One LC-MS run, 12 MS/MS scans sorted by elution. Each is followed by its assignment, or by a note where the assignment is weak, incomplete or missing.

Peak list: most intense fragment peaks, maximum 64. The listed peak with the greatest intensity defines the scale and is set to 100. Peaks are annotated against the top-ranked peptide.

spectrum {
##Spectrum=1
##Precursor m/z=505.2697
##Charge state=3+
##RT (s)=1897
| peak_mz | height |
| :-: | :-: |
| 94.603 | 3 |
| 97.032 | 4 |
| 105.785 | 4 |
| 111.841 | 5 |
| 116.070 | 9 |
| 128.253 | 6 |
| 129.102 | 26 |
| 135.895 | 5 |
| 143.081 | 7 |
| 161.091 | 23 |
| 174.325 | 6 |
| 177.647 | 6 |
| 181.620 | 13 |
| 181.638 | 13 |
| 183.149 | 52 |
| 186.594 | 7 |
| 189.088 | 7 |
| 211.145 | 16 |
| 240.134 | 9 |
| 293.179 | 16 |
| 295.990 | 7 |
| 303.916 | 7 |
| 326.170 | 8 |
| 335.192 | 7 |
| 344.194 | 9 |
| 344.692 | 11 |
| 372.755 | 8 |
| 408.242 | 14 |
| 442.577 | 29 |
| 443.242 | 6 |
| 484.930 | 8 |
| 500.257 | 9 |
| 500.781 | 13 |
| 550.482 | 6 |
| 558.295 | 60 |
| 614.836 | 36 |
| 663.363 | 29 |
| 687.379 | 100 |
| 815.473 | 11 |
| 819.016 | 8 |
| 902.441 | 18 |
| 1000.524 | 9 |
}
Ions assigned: y7 at 687.379; y7++ at 344.194; y8 at 815.473; y8++ at 408.242; y10++ at 500.781; y11++ at 558.295; y12++ at 614.836; y13++ at 663.363; y13+++ at 442.577; b2 at 189.088; y7-H2O++ at 335.192; a2 at 161.091; internal PI-CO at 183.149; internal PI at 211.145; internal PID at 326.170
Candidates:
1) TSPIDGQKPGTSGLR - 90%
Modifications: none; Elemental formula: C63H108N20O23; Calculated monoisotopic mass: 1512.7896 Da; Share of listed intensity explained: 64%; Neutral mass: 1512.787 Da; Residues the ladder does not order: T1-S2, G6-Q7, P9-R15

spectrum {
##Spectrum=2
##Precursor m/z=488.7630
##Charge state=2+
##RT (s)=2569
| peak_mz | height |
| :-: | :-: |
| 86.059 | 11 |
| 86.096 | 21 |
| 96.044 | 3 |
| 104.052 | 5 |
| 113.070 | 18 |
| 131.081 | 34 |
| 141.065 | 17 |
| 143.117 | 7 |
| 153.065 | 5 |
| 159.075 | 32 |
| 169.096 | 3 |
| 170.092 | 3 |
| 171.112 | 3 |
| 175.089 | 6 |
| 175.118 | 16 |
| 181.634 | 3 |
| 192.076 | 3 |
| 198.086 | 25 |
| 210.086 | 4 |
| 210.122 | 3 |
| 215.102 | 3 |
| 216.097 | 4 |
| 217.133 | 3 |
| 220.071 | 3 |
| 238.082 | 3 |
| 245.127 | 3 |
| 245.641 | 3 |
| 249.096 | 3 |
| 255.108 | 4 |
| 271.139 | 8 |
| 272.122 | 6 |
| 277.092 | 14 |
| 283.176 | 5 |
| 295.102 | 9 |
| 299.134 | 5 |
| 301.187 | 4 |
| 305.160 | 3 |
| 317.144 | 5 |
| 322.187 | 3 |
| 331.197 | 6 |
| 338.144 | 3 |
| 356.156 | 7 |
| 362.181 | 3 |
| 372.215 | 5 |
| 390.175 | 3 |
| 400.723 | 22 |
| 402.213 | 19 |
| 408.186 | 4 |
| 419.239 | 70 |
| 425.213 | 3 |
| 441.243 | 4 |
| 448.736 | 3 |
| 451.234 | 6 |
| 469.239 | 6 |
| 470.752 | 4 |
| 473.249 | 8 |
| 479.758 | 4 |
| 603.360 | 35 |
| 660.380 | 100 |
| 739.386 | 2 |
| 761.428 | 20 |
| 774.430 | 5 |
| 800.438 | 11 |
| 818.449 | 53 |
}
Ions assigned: y1 at 175.118; y2 at 322.187; y3 at 419.239; y5 at 603.360; y6 at 660.380; y7 at 761.428; y8 at 818.449; b2 at 159.075; b3 at 216.097; b4 at 317.144; y2-NH3 at 305.160; y3-NH3 at 402.213; y4-NH3 at 473.249; y7-H2O++ at 372.215; y8-H2O at 800.438; y8-H2O++ at 400.723; b2-H2O at 141.065; b3-H2O at 198.086; b4-H2O at 299.134; b5-H2O at 356.156; b6-H2O at 469.239; a2 at 131.081; parent-H2O++ at 479.758; internal GI-CO at 143.117; internal AP at 169.096; internal GI at 171.112; internal PF-CO at 217.133; internal PF at 245.127; immonium L/I at 86.096
Candidates:
1) GTGTGIAPFR - 99%
Modifications: none; Elemental formula: C43H69N13O13; Calculated monoisotopic mass: 975.5138 Da; Share of listed intensity explained: 76%; Neutral mass: 975.511 Da; Residues the ladder does not order: G1-T2, I6-A7

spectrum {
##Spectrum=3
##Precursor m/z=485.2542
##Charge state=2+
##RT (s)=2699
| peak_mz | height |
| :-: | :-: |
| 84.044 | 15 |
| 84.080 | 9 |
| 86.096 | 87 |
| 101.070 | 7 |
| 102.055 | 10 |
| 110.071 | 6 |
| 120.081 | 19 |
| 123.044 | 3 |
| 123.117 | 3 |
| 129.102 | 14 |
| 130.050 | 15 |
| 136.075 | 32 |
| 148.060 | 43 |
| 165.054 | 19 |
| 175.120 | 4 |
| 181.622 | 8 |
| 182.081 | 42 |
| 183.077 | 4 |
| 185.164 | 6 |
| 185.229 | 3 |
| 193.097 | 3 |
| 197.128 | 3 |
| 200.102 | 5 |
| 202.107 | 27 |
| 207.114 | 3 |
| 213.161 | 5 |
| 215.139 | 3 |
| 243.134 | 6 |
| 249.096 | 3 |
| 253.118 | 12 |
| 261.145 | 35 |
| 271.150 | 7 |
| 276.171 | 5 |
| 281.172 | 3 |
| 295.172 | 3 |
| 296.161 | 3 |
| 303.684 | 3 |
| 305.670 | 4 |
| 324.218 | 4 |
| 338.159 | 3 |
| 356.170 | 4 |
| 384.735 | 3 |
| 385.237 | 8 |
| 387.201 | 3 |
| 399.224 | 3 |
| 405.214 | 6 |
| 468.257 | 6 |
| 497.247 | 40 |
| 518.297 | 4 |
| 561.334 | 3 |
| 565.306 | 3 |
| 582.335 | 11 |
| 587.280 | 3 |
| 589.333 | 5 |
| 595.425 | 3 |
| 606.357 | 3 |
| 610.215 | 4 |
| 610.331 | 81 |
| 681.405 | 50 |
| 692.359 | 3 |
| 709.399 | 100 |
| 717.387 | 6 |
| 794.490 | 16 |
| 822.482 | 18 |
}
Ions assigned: y1 at 182.081; y2 at 253.118; b2 at 276.171; b3 at 405.214; b4 at 518.297; b5 at 589.333; b5++ at 295.172; b6 at 717.387; b3-H2O at 387.201; immonium E-H2O at 84.044; immonium K-NH3 at 84.080; immonium L/I at 86.096; immonium Q at 101.070; immonium E at 102.055; immonium F at 120.081; immonium Y at 136.075
Candidates:
1) FKELAQAY - 85%
Modifications: none; Elemental formula: C46H68N10O13; Calculated monoisotopic mass: 968.4967 Da; Share of listed intensity explained: 30%; Neutral mass: 968.494 Da; Residues the ladder does not order: F1-K2

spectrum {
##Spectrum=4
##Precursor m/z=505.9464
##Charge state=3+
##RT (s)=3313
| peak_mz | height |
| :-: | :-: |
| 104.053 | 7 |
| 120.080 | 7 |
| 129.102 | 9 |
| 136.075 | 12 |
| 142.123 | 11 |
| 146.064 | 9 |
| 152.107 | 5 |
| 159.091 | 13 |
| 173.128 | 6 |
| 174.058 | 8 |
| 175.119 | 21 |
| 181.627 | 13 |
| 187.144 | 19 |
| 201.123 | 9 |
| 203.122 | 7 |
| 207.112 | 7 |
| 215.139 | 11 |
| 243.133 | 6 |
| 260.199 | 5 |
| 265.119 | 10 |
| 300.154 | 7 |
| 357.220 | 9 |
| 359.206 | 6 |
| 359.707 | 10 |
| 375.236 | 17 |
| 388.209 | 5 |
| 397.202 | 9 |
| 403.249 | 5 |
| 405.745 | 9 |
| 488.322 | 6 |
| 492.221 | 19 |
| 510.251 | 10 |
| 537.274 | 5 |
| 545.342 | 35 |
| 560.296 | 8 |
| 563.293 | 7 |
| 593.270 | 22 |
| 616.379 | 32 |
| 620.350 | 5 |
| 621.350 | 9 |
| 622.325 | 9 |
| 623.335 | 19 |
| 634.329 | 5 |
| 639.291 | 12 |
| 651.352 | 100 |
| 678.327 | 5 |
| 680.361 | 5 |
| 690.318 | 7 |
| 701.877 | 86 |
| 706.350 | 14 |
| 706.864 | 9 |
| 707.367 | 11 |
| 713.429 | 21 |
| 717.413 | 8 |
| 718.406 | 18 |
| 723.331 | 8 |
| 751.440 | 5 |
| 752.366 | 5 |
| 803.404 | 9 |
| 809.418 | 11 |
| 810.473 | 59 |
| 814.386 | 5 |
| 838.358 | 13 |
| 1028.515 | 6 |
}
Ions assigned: y1 at 175.119; y3 at 375.236; y4 at 488.322; y5 at 545.342; y6 at 616.379; y7 at 713.429; y7++ at 357.220; y8 at 810.473; y8++ at 405.745; y12++ at 651.352; y13++ at 701.877; b2 at 215.139; b6 at 706.350; b7 at 803.404; b10 at 1028.515; a2 at 187.144; internal IS-CO at 173.128; internal IS at 201.123; internal GYRD at 492.221; immonium Y at 136.075
Candidates:
1) LTGYRDPPAGISIR - 99%
Modifications: none; Elemental formula: C67H110N20O20; Calculated monoisotopic mass: 1514.8205 Da; Share of listed intensity explained: 57%; Neutral mass: 1514.817 Da; Residues the ladder does not order: G3-D6, S12-I13

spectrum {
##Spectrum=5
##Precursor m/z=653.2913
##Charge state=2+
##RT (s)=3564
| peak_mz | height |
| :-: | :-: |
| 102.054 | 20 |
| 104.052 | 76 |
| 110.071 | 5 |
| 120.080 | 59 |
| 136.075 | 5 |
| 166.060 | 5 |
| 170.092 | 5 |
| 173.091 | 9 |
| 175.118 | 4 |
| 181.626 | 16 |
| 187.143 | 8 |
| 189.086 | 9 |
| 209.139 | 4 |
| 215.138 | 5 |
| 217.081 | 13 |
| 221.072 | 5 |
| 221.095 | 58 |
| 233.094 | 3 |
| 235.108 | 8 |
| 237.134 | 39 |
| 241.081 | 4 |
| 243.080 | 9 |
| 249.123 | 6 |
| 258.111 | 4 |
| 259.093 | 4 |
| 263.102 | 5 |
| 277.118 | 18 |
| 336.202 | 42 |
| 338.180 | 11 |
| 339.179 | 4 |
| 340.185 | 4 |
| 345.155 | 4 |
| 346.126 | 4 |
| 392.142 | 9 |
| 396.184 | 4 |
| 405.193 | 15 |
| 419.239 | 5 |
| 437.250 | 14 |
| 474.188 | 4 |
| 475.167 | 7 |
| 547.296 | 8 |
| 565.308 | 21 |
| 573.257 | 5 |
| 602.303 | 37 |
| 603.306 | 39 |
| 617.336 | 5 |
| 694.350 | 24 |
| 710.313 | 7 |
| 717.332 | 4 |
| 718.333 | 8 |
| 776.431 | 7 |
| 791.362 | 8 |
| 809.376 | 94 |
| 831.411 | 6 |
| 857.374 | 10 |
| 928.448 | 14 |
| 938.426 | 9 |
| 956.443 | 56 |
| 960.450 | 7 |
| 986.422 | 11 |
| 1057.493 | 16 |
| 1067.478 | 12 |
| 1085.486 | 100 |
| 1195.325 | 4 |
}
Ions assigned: y2 at 221.095; b2 at 237.134; b3 at 336.202; b4 at 437.250; b5 at 565.308; b6 at 694.350; b7 at 809.376; b7++ at 405.193; b8 at 956.443; b9 at 1085.486; b4-H2O at 419.239; b5-H2O at 547.296; b7-H2O at 791.362; b7-H2O++ at 396.184; b8-H2O at 938.426; b9-H2O at 1067.478; a2 at 209.139; a8 at 928.448; a9 at 1057.493; internal DF-CO at 235.108; internal FE-CO at 249.123; internal DF at 263.102; internal FE at 277.118; internal HVT at 338.180; internal EDF at 392.142; immonium E at 102.054; immonium M at 104.052; immonium H at 110.071; immonium F at 120.080
Candidates:
1) VHVTQEDFEMA - 99%
Modifications: none; Elemental formula: C56H84N14O20S; Calculated monoisotopic mass: 1304.5707 Da; Share of listed intensity explained: 73%; Neutral mass: 1304.568 Da; Residues the ladder does not order: V1-H2, M10-A11

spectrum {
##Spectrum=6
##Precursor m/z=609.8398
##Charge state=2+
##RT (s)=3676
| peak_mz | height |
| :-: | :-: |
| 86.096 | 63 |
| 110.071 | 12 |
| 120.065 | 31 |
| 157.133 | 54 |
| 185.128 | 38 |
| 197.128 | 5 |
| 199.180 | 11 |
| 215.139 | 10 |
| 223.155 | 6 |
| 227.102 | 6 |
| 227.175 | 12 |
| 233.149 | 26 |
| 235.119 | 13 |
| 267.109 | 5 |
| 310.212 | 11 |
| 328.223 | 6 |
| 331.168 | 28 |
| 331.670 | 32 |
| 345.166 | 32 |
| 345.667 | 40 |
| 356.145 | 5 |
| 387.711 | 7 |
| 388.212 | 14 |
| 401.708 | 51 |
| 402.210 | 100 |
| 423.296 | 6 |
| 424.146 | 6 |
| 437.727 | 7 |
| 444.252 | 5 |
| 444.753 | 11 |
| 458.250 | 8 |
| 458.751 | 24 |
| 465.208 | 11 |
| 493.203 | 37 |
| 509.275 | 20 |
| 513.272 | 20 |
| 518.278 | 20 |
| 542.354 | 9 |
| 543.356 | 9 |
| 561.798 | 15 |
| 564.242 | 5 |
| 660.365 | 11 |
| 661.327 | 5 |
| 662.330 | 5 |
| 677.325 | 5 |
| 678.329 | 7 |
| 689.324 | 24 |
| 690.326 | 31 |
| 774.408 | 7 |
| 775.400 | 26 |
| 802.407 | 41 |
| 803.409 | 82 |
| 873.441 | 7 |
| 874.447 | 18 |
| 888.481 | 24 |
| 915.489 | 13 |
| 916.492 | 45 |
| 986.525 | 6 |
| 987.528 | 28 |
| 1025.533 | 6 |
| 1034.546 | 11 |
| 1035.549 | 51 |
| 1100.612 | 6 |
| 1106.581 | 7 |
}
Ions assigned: y1 at 120.065; y2 at 233.149; y5 at 542.354; y9 at 1034.546; b2 at 185.128; b6 at 677.325; b8 at 873.441; b9 at 986.525; y2-H2O at 215.139; y3-H2O at 328.223; a2 at 157.133; internal PVL at 310.212; internal PEE at 356.145; internal PVLL at 423.296; internal PEEH at 493.203; internal PEEHPV at 689.324; immonium L/I at 86.096; immonium H at 110.071
Candidates:
1) IAPEEHPVLLT - 60%
Neutral mass: 1217.665 Da

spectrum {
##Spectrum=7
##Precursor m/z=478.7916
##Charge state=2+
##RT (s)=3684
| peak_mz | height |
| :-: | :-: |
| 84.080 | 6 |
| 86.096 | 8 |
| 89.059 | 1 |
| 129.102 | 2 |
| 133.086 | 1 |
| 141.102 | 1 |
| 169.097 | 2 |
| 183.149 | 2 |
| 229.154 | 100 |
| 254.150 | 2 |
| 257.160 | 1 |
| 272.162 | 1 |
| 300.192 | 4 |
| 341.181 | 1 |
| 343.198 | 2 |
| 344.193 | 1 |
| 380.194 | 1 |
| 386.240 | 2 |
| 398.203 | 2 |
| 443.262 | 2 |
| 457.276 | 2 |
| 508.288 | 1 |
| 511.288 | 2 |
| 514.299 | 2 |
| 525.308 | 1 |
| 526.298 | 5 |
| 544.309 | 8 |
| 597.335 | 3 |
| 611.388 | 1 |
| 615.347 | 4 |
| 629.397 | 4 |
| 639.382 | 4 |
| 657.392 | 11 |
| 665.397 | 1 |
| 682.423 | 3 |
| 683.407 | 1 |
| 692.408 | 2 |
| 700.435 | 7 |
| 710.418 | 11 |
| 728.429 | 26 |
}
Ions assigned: y2 at 229.154; b4 at 386.240; b6 at 615.347; b7 at 728.429; b2-NH3 at 169.097; b6-H2O at 597.335; b7-H2O at 710.418; a7 at 700.435; internal ITQ at 343.198; immonium K-NH3 at 84.080; immonium L/I at 86.096
Candidates:
1) KGSITQIPI - 55%
Neutral mass: 955.569 Da

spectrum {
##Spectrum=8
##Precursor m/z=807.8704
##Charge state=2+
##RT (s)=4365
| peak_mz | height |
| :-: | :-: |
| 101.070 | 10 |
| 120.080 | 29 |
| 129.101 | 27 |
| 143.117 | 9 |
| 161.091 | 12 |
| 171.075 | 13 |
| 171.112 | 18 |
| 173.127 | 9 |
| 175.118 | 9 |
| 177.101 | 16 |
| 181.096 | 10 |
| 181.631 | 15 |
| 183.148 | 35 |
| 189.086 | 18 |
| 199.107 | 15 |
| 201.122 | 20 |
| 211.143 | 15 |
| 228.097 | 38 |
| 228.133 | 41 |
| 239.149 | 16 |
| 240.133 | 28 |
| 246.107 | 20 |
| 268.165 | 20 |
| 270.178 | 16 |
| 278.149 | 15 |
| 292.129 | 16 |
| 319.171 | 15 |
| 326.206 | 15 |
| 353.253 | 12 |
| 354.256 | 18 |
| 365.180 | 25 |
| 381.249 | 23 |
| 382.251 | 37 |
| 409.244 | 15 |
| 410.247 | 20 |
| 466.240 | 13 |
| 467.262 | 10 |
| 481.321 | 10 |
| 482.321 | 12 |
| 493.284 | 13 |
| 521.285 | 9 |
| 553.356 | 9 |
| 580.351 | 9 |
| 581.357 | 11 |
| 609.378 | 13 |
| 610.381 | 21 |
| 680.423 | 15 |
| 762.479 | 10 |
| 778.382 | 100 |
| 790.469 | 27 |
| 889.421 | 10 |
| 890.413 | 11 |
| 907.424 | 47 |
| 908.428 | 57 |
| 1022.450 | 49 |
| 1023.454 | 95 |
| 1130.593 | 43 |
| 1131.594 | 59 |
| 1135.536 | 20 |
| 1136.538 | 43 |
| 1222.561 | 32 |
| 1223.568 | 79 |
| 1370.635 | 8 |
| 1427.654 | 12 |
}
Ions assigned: y1 at 175.118; y3 at 319.171; y4 at 466.240; y7 at 778.382; y8 at 907.424; y9 at 1022.450; y10 at 1135.536; y11 at 1222.561; b2 at 189.086; b3 at 246.107; y8-H2O at 889.421; b2-H2O at 171.075; b3-H2O at 228.097; a2 at 161.091; internal SGF at 292.129; immonium F at 120.080
Candidates:
1) TSGFSLDEPNTFGSR - 99%
Modifications: none; Elemental formula: C69H103N19O26; Calculated monoisotopic mass: 1613.7322 Da; Share of listed intensity explained: 29%; Neutral mass: 1613.726 Da; Residues the ladder does not order: T1-S2, P9-T11, G13-S14

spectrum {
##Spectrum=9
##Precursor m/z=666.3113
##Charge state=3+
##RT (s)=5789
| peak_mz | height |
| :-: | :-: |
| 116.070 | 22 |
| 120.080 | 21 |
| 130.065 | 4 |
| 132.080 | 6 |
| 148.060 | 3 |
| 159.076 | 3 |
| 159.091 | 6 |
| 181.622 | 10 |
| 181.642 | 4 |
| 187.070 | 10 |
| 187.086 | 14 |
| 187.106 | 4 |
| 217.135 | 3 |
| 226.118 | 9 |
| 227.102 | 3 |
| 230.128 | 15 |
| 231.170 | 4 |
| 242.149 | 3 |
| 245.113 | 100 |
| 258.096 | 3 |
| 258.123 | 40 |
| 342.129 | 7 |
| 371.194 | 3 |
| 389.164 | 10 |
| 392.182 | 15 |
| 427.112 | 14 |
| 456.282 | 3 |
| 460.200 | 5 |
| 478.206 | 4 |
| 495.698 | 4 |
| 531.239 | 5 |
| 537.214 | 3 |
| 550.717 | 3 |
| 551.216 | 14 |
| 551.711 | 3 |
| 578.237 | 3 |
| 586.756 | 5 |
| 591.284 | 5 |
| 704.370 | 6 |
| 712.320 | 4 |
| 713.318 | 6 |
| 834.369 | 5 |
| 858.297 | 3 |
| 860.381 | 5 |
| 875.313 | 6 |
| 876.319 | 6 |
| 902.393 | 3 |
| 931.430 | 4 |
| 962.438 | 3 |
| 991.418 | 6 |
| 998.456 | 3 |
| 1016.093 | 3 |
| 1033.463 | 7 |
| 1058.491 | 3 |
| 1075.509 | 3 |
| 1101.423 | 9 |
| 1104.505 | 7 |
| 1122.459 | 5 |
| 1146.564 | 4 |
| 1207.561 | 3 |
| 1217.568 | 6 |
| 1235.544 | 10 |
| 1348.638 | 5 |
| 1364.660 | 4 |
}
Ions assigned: y1 at 148.060; y2 at 245.113; y3 at 392.182; b2 at 258.123; b3 at 389.164; b4 at 460.200; b5 at 531.239; y2-H2O at 227.102; a2 at 230.128; internal QP at 226.118; internal DQPH at 478.206; internal PHENL at 591.284; internal PHENLI at 704.370; immonium F at 120.080; immonium W at 159.091
Candidates:
1) AWMAAQDQPHENLIFPE - 99%
Modifications: none; Elemental formula: C90H129N23O27S; Calculated monoisotopic mass: 1995.9149 Da; Share of listed intensity explained: 47%; Neutral mass: 1995.912 Da; Residues the ladder does not order: A1-W2, Q6-I14

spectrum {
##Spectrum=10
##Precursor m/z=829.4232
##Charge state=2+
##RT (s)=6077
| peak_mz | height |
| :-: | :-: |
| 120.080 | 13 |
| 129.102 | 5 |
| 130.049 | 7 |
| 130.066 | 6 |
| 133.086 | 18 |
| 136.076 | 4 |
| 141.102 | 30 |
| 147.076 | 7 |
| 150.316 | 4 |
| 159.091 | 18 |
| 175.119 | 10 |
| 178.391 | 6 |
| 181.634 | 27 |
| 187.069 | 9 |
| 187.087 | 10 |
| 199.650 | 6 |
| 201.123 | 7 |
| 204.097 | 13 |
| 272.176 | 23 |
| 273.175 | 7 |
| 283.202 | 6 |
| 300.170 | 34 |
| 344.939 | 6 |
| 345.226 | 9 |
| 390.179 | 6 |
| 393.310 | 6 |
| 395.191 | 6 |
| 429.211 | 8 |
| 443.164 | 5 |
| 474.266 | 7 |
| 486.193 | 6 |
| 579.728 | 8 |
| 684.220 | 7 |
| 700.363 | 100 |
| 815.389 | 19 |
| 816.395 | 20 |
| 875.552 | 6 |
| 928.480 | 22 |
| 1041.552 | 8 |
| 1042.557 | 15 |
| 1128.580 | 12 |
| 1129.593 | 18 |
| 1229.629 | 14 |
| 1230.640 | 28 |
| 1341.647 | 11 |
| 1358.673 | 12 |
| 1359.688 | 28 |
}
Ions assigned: y1 at 175.119; y3 at 345.226; y4 at 474.266; y6 at 700.363; y7 at 815.389; y8 at 928.480; y9 at 1041.552; y10 at 1128.580; y11 at 1229.629; y12 at 1358.673; b2 at 300.170; b3 at 429.211; y12-NH3 at 1341.647; a2 at 272.176; internal EG at 187.069; internal SL at 201.123; immonium W at 159.091
Candidates:
1) LWETSLLDPEEGIR - 99%
Modifications: none; Elemental formula: C74H116N18O25; Calculated monoisotopic mass: 1656.8359 Da; Share of listed intensity explained: 49%; Neutral mass: 1656.832 Da; Residues the ladder does not order: L1-W2, P9-E10, G12-I13

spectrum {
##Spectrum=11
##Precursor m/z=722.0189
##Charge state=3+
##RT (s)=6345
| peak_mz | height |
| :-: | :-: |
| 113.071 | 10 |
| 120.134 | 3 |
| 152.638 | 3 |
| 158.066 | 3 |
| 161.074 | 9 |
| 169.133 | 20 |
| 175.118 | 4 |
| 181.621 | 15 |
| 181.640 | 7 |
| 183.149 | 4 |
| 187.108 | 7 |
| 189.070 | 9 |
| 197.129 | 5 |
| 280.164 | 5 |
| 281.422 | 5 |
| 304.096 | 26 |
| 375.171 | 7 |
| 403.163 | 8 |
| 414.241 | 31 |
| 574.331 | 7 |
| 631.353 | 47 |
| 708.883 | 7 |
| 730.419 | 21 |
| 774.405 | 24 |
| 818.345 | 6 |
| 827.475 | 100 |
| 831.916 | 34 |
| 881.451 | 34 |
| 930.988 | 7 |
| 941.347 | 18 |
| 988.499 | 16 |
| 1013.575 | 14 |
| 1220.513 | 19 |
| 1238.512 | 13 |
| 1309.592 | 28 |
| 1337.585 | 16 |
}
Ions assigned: no assignments
Candidates: no reliable match
Neutral mass: 2163.035 Da

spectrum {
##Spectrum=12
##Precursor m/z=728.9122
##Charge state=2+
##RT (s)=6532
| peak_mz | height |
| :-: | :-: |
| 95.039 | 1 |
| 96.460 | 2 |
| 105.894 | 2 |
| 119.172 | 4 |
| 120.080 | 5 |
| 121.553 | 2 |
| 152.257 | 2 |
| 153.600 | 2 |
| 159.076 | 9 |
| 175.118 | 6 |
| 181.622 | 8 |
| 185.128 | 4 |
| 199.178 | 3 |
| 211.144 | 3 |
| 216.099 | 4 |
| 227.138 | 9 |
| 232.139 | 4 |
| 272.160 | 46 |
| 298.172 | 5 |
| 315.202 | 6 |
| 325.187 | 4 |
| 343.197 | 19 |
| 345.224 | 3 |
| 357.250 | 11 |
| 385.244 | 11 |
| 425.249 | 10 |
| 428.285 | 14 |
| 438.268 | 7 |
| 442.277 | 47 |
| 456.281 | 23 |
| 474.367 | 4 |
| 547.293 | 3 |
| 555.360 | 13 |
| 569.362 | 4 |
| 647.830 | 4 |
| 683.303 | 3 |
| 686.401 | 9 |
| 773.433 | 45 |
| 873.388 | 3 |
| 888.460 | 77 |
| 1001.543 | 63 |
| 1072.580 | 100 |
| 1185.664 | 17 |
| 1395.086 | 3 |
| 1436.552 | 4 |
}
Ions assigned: y1 at 175.118; y2 at 232.139; y3 at 345.224; y4 at 442.277; y5 at 555.360; y6 at 686.401; y7 at 773.433; y8 at 888.460; y9 at 1001.543; y10 at 1072.580; y11 at 1185.664; b2 at 159.076; b3 at 272.160; b4 at 385.244; b5 at 456.281; b6 at 569.362; y4-NH3 at 425.249; b5-H2O at 438.268; a4 at 357.250; a5 at 428.285; internal IA at 185.128; internal IP at 211.144
Candidates:
1) TGLIAIDSMIPIGR - 99%
Modifications: none; Elemental formula: C64H113N17O19S; Calculated monoisotopic mass: 1455.8119 Da; Share of listed intensity explained: 83%; Neutral mass: 1455.810 Da; Residues the ladder does not order: T1-G2

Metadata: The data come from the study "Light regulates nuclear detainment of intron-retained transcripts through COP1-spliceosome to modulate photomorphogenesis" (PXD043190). The biological source of the sample is Arabidopsis thaliana. Recorded for this sample: genotype: DCS2 overexpression (YFP tag); treatment: immunoprecipitation bait DCS2 (YFP tag). Digestion of the proteins employed trypsin. MS2 spectra: HCD, acquired on Orbitrap Fusion.